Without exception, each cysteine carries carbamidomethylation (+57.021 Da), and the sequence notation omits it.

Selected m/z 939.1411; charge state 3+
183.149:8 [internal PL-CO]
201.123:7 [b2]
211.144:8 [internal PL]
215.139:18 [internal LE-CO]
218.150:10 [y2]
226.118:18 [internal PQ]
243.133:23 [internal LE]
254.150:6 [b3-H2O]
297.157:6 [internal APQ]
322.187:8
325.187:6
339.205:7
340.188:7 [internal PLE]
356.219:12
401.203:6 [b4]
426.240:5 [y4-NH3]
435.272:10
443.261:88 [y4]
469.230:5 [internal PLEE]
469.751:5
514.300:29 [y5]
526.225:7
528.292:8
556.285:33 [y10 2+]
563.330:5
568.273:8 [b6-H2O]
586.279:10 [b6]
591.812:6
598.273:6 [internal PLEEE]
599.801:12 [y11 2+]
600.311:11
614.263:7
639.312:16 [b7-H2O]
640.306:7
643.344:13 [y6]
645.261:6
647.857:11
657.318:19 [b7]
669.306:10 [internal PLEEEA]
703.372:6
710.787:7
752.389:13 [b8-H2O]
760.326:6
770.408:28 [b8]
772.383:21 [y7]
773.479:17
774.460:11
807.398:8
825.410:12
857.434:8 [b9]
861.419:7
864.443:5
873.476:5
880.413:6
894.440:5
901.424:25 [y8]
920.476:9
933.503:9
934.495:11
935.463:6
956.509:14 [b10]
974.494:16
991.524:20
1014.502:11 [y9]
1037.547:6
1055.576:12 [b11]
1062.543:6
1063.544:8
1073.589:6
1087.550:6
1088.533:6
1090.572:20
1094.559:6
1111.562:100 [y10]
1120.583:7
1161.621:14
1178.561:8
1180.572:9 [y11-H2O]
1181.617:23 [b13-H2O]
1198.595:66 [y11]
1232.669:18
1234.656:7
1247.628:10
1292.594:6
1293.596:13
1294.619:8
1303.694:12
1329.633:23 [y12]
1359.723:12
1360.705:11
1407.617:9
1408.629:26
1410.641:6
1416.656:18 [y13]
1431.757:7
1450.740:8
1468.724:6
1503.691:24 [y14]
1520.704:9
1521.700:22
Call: LSAQ[Deamidated]GQAISVVGSLSSMSPLEEEAPQAK, strong; LSAQGQ[Deamidated]AISVVGSLSSMSPLEEEAPQAK, very weak
The fragments leave the site open.
PTMs: deamidation on Q4 | Molecular formula: C119H199N31O45S | Calculated monoisotopic mass: 2814.3957 Da | Cleavages seen: 20 of 27 | Source protein: Symplekin (SYMPK, Q92797) | Residues: 493-520 | Taxon: Homo sapiens | Residues whose order the peaks leave open: L1-S2, A3-Q4, G5-Q6, G12-L14, P25-Q26, A27-K28

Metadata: Sample species: Homo sapiens. Experimental condition: run type: fraction series; material: cell lysate tryptic digest; method: 2D SCX-RP UHPLC-MS/MS, long gradients; fraction: SCX 10 mM salt step. Protease: trypsin. The peptide ions were fragmented by HCD.